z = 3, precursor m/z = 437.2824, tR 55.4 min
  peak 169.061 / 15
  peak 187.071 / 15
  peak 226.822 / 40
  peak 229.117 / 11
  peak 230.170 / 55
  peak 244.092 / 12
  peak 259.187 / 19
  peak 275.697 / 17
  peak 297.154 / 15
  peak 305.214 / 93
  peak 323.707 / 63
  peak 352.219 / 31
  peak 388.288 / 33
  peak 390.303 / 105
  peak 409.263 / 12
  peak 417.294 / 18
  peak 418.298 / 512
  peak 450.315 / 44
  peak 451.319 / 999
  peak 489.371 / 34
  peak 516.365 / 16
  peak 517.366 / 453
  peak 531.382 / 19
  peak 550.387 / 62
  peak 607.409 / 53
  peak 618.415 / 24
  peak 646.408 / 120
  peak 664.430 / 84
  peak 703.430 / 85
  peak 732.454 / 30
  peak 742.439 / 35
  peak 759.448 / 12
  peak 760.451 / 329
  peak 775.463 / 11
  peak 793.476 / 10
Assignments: y1 at 451.319, y2 at 550.387, y2++ at 275.697, y3 at 607.409, y4 at 664.430, y5 at 793.476, b1 at 418.298, b2 at 517.366, b3 at 646.408, b4 at 703.430, b5 at 760.451, y5-H2O at 775.463, b5-H2O at 742.439, a1 at 390.303, a2 at 489.371, a3 at 618.415, a5 at 732.454, int EG-H2O at 169.061, int EG at 187.071, int VE at 229.117, int EGG at 244.092, whole tag at 305.214
Match: [TMTpro]-LVEGGVK[TMTpro]
Confidence: 0.60
Not ruled out: [TMTpro]-IVEGGVK[TMTpro] 0.35
Neutral mass: 1308.825 Da

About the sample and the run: Peptides were generated by digestion with trypsin. The spectra were recorded on Orbitrap Fusion Lumos.